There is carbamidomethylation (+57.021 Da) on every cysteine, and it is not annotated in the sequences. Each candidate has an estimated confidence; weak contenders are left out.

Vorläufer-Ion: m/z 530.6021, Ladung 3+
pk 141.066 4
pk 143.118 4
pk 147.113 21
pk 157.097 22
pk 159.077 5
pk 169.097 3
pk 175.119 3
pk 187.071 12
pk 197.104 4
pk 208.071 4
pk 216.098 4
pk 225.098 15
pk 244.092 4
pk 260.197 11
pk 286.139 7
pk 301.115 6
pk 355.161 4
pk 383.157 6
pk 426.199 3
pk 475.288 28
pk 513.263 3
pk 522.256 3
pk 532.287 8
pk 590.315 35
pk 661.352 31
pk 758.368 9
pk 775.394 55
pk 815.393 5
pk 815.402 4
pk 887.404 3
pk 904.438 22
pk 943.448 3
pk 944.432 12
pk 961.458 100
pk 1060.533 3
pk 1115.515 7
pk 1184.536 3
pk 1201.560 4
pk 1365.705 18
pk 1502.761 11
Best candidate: SHYK(+14.02)VGENADSQIK [0.85]
Modifications: methylation on K4; Chemical formula: C68H108N20O24; Cleavages seen: 11 of 13; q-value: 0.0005
Fragment assignments:
pk 141.066 4 <?>
pk 143.118 4 <?>
pk 147.113 21 <y_1>
pk 157.097 22 <int VG>
pk 159.077 5 <int GE-28>
pk 169.097 3 <?>
pk 175.119 3 <?>
pk 187.071 12 <int GE>
pk 197.104 4 <a_2>
pk 208.071 4 <?>
pk 216.098 4 <int SQ>
pk 225.098 15 <b_2>
pk 244.092 4 <int EN>
pk 260.197 11 <y_2>
pk 286.139 7 <int VGE>
pk 301.115 6 <int GEN>
pk 355.161 4 <?>
pk 383.157 6 <?>
pk 426.199 3 <?>
pk 475.288 28 <y_4>
pk 513.263 3 <?>
pk 522.256 3 <y_10-17^2>
pk 532.287 8 <?>
pk 590.315 35 <y_5>
pk 661.352 31 <y_6>
pk 758.368 9 <y_7-17>
pk 775.394 55 <y_7>
pk 815.393 5 <?>
pk 815.402 4 <b_7>
pk 887.404 3 <y_8-17>
pk 904.438 22 <y_8>
pk 943.448 3 <y_9-18>
pk 944.432 12 <y_9-17>
pk 961.458 100 <y_9>
pk 1060.533 3 <y_10>
pk 1115.515 7 <b_10>
pk 1184.536 3 <b_11-18>
pk 1201.560 4 <?>
pk 1365.705 18 <y_12>
pk 1502.761 11 <y_13>

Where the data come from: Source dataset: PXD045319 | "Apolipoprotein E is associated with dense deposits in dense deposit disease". The sample originates from Homo sapiens. Conditions of this sample: material: laser-microdissected glomeruli (FFPE kidney biopsy); clinical group: C3 glomerulonephritis. Enzymatic digestion was performed using trypsin.